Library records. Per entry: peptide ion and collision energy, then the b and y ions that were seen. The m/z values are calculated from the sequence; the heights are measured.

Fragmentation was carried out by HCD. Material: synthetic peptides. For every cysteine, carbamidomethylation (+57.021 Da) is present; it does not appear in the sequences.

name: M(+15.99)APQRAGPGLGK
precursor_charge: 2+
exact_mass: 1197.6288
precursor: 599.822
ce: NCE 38
ions:
- {MZ: 147.113, y: 180, assignment: "y1"}
- {MZ: 204.134, y: 530, assignment: "y2"}
- {MZ: 219.080, y: 190, assignment: "b2"}
- {MZ: 316.133, y: 30, assignment: "b3"}
- {MZ: 317.218, y: 90, assignment: "y3"}
- {MZ: 364.679, y: 20, assignment: "b7^2"}
- {MZ: 374.240, y: 30, assignment: "y4"}
- {MZ: 441.716, y: 50, assignment: "b9^2"}
- {MZ: 442.259, y: 10, assignment: "y9^2"}
- {MZ: 471.293, y: 110, assignment: "y5"}
- {MZ: 490.785, y: 900, assignment: "y10^2"}
- {MZ: 526.304, y: 120, assignment: "y11^2"}
- {MZ: 528.314, y: 60, assignment: "y6"}
- {MZ: 599.351, y: 60, assignment: "y7"}
- {MZ: 671.329, y: 30, assignment: "b6"}
- {MZ: 728.351, y: 120, assignment: "b7"}
- {MZ: 755.452, y: 90, assignment: "y8"}
- {MZ: 882.425, y: 190, assignment: "b9"}
- {MZ: 883.511, y: 70, assignment: "y9"}
- {MZ: 980.564, y: 1000, assignment: "y10"}
- {MZ: 995.509, y: 100, assignment: "b10"}
- {MZ: 1051.601, y: 100, assignment: "y11"}
- {MZ: 1052.531, y: 70, assignment: "b11"}

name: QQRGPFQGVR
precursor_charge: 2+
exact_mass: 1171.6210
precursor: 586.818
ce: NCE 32
ions:
- {MZ: 175.119, y: 1000, assignment: "y1"}
- {MZ: 257.124, y: 60, assignment: "b2"}
- {MZ: 274.187, y: 80, assignment: "y2"}
- {MZ: 331.209, y: 180, assignment: "y3"}
- {MZ: 413.226, y: 190, assignment: "b3"}
- {MZ: 458.759, y: 120, assignment: "y8^2"}
- {MZ: 459.267, y: 90, assignment: "y4"}
- {MZ: 470.247, y: 90, assignment: "b4"}
- {MZ: 499.762, y: 60, assignment: "b9^2"}
- {MZ: 606.336, y: 100, assignment: "y5"}
- {MZ: 703.389, y: 230, assignment: "y6"}
- {MZ: 714.368, y: 140, assignment: "b6"}
- {MZ: 760.410, y: 740, assignment: "y7"}
- {MZ: 842.427, y: 160, assignment: "b7"}
- {MZ: 998.517, y: 360, assignment: "b9"}

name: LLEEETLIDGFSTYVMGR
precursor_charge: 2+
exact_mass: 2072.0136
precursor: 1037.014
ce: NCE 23
ions:
- {MZ: 175.119, y: 30, assignment: "y1"}
- {MZ: 227.175, y: 60, assignment: "b2"}
- {MZ: 232.140, y: 220, assignment: "y2"}
- {MZ: 356.218, y: 70, assignment: "b3"}
- {MZ: 363.181, y: 310, assignment: "y3"}
- {MZ: 462.249, y: 200, assignment: "y4"}
- {MZ: 485.261, y: 80, assignment: "b4"}
- {MZ: 614.303, y: 140, assignment: "b5"}
- {MZ: 625.313, y: 130, assignment: "y5"}
- {MZ: 715.351, y: 240, assignment: "b6"}
- {MZ: 726.360, y: 150, assignment: "y6"}
- {MZ: 813.392, y: 370, assignment: "y7"}
- {MZ: 828.435, y: 500, assignment: "b7"}
- {MZ: 859.409, y: 30, assignment: "y15^2"}
- {MZ: 923.930, y: 100, assignment: "y16^2"}
- {MZ: 941.519, y: 550, assignment: "b8"}
- {MZ: 960.461, y: 140, assignment: "y8"}
- {MZ: 1017.482, y: 540, assignment: "y9"}
- {MZ: 1056.546, y: 260, assignment: "b9"}
- {MZ: 1113.567, y: 70, assignment: "b10"}
- {MZ: 1132.509, y: 1000, assignment: "y10"}
- {MZ: 1245.593, y: 640, assignment: "y11"}
- {MZ: 1260.636, y: 130, assignment: "b11"}
- {MZ: 1347.668, y: 20, assignment: "b12"}
- {MZ: 1358.677, y: 160, assignment: "y12"}
- {MZ: 1459.725, y: 120, assignment: "y13"}
- {MZ: 1710.847, y: 20, assignment: "b15"}

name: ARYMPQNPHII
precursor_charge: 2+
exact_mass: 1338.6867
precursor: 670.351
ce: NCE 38
ions:
- {MZ: 132.102, y: 20, assignment: "y1"}
- {MZ: 228.146, y: 40, assignment: "b2"}
- {MZ: 245.186, y: 20, assignment: "y2"}
- {MZ: 310.155, y: 20, assignment: "b5^2"}
- {MZ: 374.184, y: 140, assignment: "b6^2"}
- {MZ: 382.245, y: 30, assignment: "y3"}
- {MZ: 391.209, y: 30, assignment: "b3"}
- {MZ: 431.205, y: 180, assignment: "b7^2"}
- {MZ: 479.298, y: 40, assignment: "y4"}
- {MZ: 479.732, y: 20, assignment: "b8^2"}
- {MZ: 522.249, y: 320, assignment: "b4"}
- {MZ: 548.261, y: 40, assignment: "b9^2"}
- {MZ: 747.361, y: 290, assignment: "b6"}
- {MZ: 818.452, y: 20, assignment: "y7"}
- {MZ: 861.404, y: 1000, assignment: "b7"}
- {MZ: 958.456, y: 30, assignment: "b8"}
- {MZ: 1095.515, y: 50, assignment: "b9"}

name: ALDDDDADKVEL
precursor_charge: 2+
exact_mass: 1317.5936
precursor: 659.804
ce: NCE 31
ions:
- {MZ: 132.102, y: 440, assignment: "y1"}
- {MZ: 185.128, y: 1000, assignment: "b2"}
- {MZ: 261.145, y: 150, assignment: "y2"}
- {MZ: 300.155, y: 360, assignment: "b3"}
- {MZ: 415.182, y: 100, assignment: "b4"}
- {MZ: 488.308, y: 150, assignment: "y4"}
- {MZ: 530.209, y: 120, assignment: "b5"}
- {MZ: 603.335, y: 230, assignment: "y5"}
- {MZ: 645.236, y: 70, assignment: "b6"}
- {MZ: 674.372, y: 210, assignment: "y6"}
- {MZ: 716.273, y: 60, assignment: "b7"}
- {MZ: 789.399, y: 180, assignment: "y7"}
- {MZ: 831.300, y: 130, assignment: "b8"}
- {MZ: 904.426, y: 230, assignment: "y8"}
- {MZ: 959.395, y: 110, assignment: "b9"}
- {MZ: 1019.453, y: 300, assignment: "y9"}
- {MZ: 1058.464, y: 410, assignment: "b10"}
- {MZ: 1134.480, y: 830, assignment: "y10"}
- {MZ: 1187.506, y: 200, assignment: "b11"}

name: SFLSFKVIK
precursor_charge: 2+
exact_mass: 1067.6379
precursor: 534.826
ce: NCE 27
ions:
- {MZ: 147.113, y: 200, assignment: "y1"}
- {MZ: 235.108, y: 800, assignment: "b2"}
- {MZ: 260.197, y: 80, assignment: "y2"}
- {MZ: 348.192, y: 140, assignment: "b3"}
- {MZ: 359.265, y: 60, assignment: "y3"}
- {MZ: 361.234, y: 20, assignment: "y6^2"}
- {MZ: 417.776, y: 560, assignment: "y7^2"}
- {MZ: 435.224, y: 40, assignment: "b4"}
- {MZ: 487.360, y: 60, assignment: "y4"}
- {MZ: 491.310, y: 180, assignment: "y8^2"}
- {MZ: 634.429, y: 180, assignment: "y5"}
- {MZ: 710.387, y: 20, assignment: "b6"}
- {MZ: 721.461, y: 860, assignment: "y6"}
- {MZ: 809.456, y: 160, assignment: "b7"}
- {MZ: 834.545, y: 1000, assignment: "y7"}
- {MZ: 922.540, y: 140, assignment: "b8"}

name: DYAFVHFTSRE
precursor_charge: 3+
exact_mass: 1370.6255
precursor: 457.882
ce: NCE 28
ions:
- {MZ: 148.060, y: 20, assignment: "y1"}
- {MZ: 279.098, y: 150, assignment: "b2"}
- {MZ: 350.135, y: 30, assignment: "b3"}
- {MZ: 388.688, y: 640, assignment: "y6^2"}
- {MZ: 391.194, y: 40, assignment: "y3"}
- {MZ: 438.222, y: 250, assignment: "y7^2"}
- {MZ: 492.241, y: 160, assignment: "y4"}
- {MZ: 511.756, y: 280, assignment: "y8^2"}
- {MZ: 547.275, y: 1000, assignment: "y9^2"}
- {MZ: 628.807, y: 20, assignment: "y10^2"}
- {MZ: 639.310, y: 340, assignment: "y5"}
- {MZ: 776.369, y: 230, assignment: "y6"}
- {MZ: 875.437, y: 60, assignment: "y7"}

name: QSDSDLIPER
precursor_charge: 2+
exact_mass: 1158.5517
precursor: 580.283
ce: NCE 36
ions:
- {MZ: 175.119, y: 340, assignment: "y1"}
- {MZ: 216.098, y: 50, assignment: "b2"}
- {MZ: 304.162, y: 30, assignment: "y2"}
- {MZ: 331.125, y: 10, assignment: "b3"}
- {MZ: 401.214, y: 1000, assignment: "y3"}
- {MZ: 514.298, y: 280, assignment: "y4"}
- {MZ: 533.184, y: 10, assignment: "b5"}
- {MZ: 627.382, y: 420, assignment: "y5"}
- {MZ: 742.409, y: 160, assignment: "y6"}
- {MZ: 829.441, y: 210, assignment: "y7"}
- {MZ: 944.468, y: 220, assignment: "y8"}
- {MZ: 1031.500, y: 130, assignment: "y9"}

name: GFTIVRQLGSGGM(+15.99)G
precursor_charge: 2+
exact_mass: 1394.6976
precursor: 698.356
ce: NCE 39
ions:
- {MZ: 205.097, y: 830, assignment: "b2"}
- {MZ: 223.075, y: 890, assignment: "y2"}
- {MZ: 280.096, y: 270, assignment: "y3"}
- {MZ: 306.145, y: 1000, assignment: "b3"}
- {MZ: 337.118, y: 160, assignment: "y4"}
- {MZ: 401.732, y: 10, assignment: "b7^2"}
- {MZ: 419.229, y: 170, assignment: "b4"}
- {MZ: 424.150, y: 90, assignment: "y5"}
- {MZ: 481.171, y: 120, assignment: "y6"}
- {MZ: 518.297, y: 70, assignment: "b5"}
- {MZ: 594.255, y: 30, assignment: "y7"}
- {MZ: 674.398, y: 490, assignment: "b6"}
- {MZ: 802.457, y: 330, assignment: "b7"}
- {MZ: 878.415, y: 140, assignment: "y9"}
- {MZ: 915.541, y: 170, assignment: "b8"}
- {MZ: 972.562, y: 190, assignment: "b9"}
- {MZ: 977.483, y: 130, assignment: "y10"}
- {MZ: 1059.595, y: 90, assignment: "b10"}
- {MZ: 1090.567, y: 50, assignment: "y11"}
- {MZ: 1116.616, y: 110, assignment: "b11"}
- {MZ: 1173.637, y: 300, assignment: "b12"}
- {MZ: 1191.615, y: 40, assignment: "y12"}

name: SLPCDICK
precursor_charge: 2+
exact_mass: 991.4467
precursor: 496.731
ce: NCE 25
ions:
- {MZ: 201.123, y: 90, assignment: "b2"}
- {MZ: 396.673, y: 1000, assignment: "y6^2"}
- {MZ: 535.254, y: 10, assignment: "y4"}
- {MZ: 695.285, y: 30, assignment: "y5"}
- {MZ: 792.338, y: 350, assignment: "y6"}

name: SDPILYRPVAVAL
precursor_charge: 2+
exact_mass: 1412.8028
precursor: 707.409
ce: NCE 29
ions:
- {MZ: 132.102, y: 608, assignment: "y1"}
- {MZ: 203.066, y: 103, assignment: "b2"}
- {MZ: 203.139, y: 979, assignment: "y2"}
- {MZ: 300.119, y: 464, assignment: "b3"}
- {MZ: 302.207, y: 103, assignment: "y3"}
- {MZ: 413.203, y: 309, assignment: "b4"}
- {MZ: 526.287, y: 309, assignment: "b5"}
- {MZ: 556.809, y: 268, assignment: "b10^2"}
- {MZ: 569.366, y: 134, assignment: "y6"}
- {MZ: 606.379, y: 289, assignment: "y11^2"}
- {MZ: 689.350, y: 196, assignment: "b6"}
- {MZ: 725.467, y: 206, assignment: "y7"}
- {MZ: 845.452, y: 340, assignment: "b7"}
- {MZ: 888.530, y: 866, assignment: "y8"}
- {MZ: 1001.614, y: 1000, assignment: "y9"}
- {MZ: 1041.573, y: 113, assignment: "b9"}
- {MZ: 1112.610, y: 773, assignment: "b10"}
- {MZ: 1114.698, y: 247, assignment: "y10"}
- {MZ: 1211.678, y: 794, assignment: "b11"}
- {MZ: 1282.715, y: 196, assignment: "b12"}

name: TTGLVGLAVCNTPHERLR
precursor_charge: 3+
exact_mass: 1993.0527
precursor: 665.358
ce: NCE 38
ions:
- {MZ: 175.119, y: 200, assignment: "y1"}
- {MZ: 203.103, y: 250, assignment: "b2"}
- {MZ: 260.124, y: 250, assignment: "b3"}
- {MZ: 288.203, y: 70, assignment: "y2"}
- {MZ: 373.208, y: 130, assignment: "b4"}
- {MZ: 404.233, y: 60, assignment: "y6^2"}
- {MZ: 444.304, y: 110, assignment: "y3"}
- {MZ: 454.757, y: 30, assignment: "y7^2"}
- {MZ: 472.277, y: 10, assignment: "b5"}
- {MZ: 511.778, y: 30, assignment: "y8^2"}
- {MZ: 573.347, y: 10, assignment: "y4"}
- {MZ: 591.793, y: 100, assignment: "y9^2"}
- {MZ: 641.328, y: 120, assignment: "y10^2"}
- {MZ: 676.846, y: 270, assignment: "y11^2"}
- {MZ: 761.899, y: 1000, assignment: "y13^2"}
- {MZ: 807.458, y: 100, assignment: "y6"}
- {MZ: 811.433, y: 630, assignment: "y14^2"}
- {MZ: 867.975, y: 80, assignment: "y15^2"}
- {MZ: 896.486, y: 490, assignment: "y16^2"}
- {MZ: 947.010, y: 50, assignment: "y17^2"}
- {MZ: 1182.580, y: 20, assignment: "y9"}
- {MZ: 1281.648, y: 10, assignment: "y10"}
- {MZ: 1352.685, y: 10, assignment: "y11"}